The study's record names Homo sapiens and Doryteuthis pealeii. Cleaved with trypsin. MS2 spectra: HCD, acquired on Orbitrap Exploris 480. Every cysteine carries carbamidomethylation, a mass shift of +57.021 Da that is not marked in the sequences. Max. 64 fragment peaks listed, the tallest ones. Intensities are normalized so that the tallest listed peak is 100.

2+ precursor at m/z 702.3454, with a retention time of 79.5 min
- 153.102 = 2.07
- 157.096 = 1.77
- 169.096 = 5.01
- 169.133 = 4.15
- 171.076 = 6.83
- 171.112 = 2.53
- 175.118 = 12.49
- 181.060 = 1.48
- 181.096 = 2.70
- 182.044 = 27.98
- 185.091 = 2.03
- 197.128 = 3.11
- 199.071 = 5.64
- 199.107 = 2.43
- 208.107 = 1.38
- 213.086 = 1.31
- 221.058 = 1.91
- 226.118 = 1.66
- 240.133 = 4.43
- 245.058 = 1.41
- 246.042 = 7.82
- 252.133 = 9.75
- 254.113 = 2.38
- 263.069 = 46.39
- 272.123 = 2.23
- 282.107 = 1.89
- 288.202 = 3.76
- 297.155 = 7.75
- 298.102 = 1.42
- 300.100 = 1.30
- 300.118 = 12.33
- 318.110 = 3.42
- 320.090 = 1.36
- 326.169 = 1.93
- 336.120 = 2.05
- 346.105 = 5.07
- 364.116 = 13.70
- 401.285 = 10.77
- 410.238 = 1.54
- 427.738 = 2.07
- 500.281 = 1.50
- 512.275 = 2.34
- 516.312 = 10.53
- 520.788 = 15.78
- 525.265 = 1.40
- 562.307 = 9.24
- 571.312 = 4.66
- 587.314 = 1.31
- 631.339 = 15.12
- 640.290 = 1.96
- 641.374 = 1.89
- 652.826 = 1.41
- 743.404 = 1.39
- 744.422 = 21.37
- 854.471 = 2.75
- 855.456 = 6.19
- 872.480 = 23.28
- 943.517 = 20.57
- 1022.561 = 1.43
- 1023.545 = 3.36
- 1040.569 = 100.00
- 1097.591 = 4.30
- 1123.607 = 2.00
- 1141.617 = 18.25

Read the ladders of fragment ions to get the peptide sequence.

With m/z 702.3454 and charge 2+, the precursor has a neutral mass of 1402.676 Da.

y ladder, read from the C-terminal end, beginning with water plus a proton (19.018):
y1 175.118: +156.100 = R
y2 288.202: +113.084 = L/I
y3 401.285: +113.083 = L/I
y4 516.312: +115.027 = D
y5 631.339: +115.027 = D
y6 744.422: +113.083 = L/I
y7 872.480: +128.058 = Q
y8 943.517: +71.037 = A
y9 1040.569: +97.052 = P
y10 1141.617: +101.048 = T
Delta mass, final y ion to intact peptide (MH+): 262.07 = possibly D + M(+15.99), or M + M (order not shown)

We read the b series from the N-terminus, starting from a proton (1.007):
b2 263.069: +262.062 = possibly D + M(+15.99), or M + M (order not shown)
b3 364.116: +101.047 = T

Partial sequence: (262.062 Da)TPAQLDDLLR. Each L may be isoleucine.

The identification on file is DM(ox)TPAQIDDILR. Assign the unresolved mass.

The gap of 262.062 is DM(ox), calculated 262.062.
Total: 1402.676 Da calculated, 1402.676 Da from the precursor.

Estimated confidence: near certain, 99%
Peak assignments: 169.096 int. PA, 171.112 int. TP-CO, 175.118 y1, 181.096 int. TP-H2O, 199.071 b2-CH4SO, 199.107 int. TP, 245.058 b2-H2O, 263.069 b2, 288.202 y2, 297.155 int. PAQ, 300.118 b3-CH4SO, 336.120 a3, 346.105 b3-H2O, 364.116 b3, 401.285 y3, 410.238 int. PAQI, 427.738 y7-H2O²⁺, 512.275 y9-NH3²⁺, 516.312 y4, 520.788 y9²⁺, 525.265 int. PAQID, 562.307 y10-H2O²⁺, 571.312 y10²⁺, 631.339 y5, 640.290 int. PAQIDD, 744.422 y6, 854.471 y7-H2O, 855.456 y7-NH3, 872.480 y7, 943.517 y8, 1022.561 y9-H2O, 1023.545 y9-NH3, 1040.569 y9, 1123.607 y10-H2O, 1141.617 y10